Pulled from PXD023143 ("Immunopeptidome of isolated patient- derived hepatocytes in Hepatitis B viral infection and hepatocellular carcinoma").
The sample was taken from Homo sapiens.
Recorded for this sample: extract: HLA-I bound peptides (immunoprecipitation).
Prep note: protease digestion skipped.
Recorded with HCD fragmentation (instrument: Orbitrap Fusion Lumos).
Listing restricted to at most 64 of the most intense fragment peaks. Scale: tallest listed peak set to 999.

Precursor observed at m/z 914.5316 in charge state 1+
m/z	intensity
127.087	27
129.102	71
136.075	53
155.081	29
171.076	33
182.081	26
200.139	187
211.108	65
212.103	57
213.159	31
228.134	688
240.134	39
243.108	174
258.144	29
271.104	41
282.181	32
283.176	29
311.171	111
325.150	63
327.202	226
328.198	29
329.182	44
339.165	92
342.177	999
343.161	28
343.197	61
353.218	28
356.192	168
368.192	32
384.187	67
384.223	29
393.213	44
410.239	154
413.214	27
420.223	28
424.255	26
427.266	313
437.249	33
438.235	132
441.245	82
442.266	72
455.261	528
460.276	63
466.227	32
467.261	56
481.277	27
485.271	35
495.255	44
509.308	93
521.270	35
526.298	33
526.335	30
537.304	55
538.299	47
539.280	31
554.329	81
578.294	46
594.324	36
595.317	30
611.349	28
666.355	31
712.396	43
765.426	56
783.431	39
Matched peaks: 460.28 is y5 | 228.13 is b2 +VQ | 342.18 is b3 +N | 455.26 is b4 +I | 554.33 is b5 +V | 611.35 is b6 +G | 712.40 is b7 +T | 783.43 is b8 +A | 343.20 is y4-H2O | 442.27 is y5-H2O | 437.25 is b4-H2O | 438.24 is b4-NH3 | 537.30 is b5-NH3 | 594.32 is b6-NH3 | 765.43 is b8-H2O | 200.14 is a2 | 427.27 is a4 | 526.34 is a5 | 213.16 is internal IV | 240.13 is internal VGT-H2O | 243.11 is internal QN | 258.14 is internal VGT | 327.20 is internal NIV | 329.18 is internal VGTA | 356.19 is internal QNI | 384.22 is internal NIVG
Top candidate: VQNIVGTAL
How sure: confident
Modified residues: none; Formula: C40H71N11O13; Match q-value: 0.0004; Protein: Surfeit locus protein 4 (SURF4, O15260); Residues: 183-191; Species: Homo sapiens; Measured neutral mass: 913.524 Da; Order not fixed by the main ion series: V1-Q2